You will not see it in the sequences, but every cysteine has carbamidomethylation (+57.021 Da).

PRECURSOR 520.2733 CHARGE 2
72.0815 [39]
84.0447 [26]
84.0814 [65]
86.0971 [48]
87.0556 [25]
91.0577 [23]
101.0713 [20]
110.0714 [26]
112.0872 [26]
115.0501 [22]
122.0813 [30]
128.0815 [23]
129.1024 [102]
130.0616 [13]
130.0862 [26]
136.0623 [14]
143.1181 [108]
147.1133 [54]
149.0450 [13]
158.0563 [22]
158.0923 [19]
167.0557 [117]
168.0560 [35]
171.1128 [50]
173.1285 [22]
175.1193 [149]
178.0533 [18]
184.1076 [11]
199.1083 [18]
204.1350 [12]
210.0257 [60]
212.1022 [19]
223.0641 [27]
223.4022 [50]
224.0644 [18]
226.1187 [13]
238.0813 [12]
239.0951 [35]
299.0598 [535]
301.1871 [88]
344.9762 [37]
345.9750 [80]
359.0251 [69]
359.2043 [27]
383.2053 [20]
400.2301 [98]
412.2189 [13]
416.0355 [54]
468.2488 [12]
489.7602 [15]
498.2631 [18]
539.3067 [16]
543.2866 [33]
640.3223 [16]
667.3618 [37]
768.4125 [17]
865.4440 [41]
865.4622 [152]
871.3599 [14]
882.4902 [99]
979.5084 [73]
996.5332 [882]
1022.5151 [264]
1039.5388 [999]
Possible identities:
  [Carbamyl]-NPTQRPQR, 35%
Interpreted peaks:
175.1193,y1+
400.2301,y3+
882.4902,y7+
158.0563,b1+
640.3223,b5+
158.0923,y1-NH3+
383.2053,y3-NH3+
539.3067,y4-NH3+
667.3618,y5-NH3+
768.4125,y6-NH3+
865.4622,y7-NH3+
238.0813,b2-NH3+
130.0616,a1+
1039.5388,precursor+
84.0447,immonium Q-NH3
87.0556,immonium N
101.0713,immonium Q
112.0872,immonium R-NH3

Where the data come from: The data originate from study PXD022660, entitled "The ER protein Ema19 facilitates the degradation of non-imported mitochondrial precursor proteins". Species listed for the study: Chlamydomonas reinhardtii and Saccharomyces cerevisiae. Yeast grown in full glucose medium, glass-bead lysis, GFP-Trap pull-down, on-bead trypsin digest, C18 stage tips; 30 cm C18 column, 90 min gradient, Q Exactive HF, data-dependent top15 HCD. Digest: trypsin. Tandem mass spectra were obtained on Q Exactive HF. These are deconvoluted peaks, so an ion of higher charge, the precursor included, can appear at its 1+ m/z.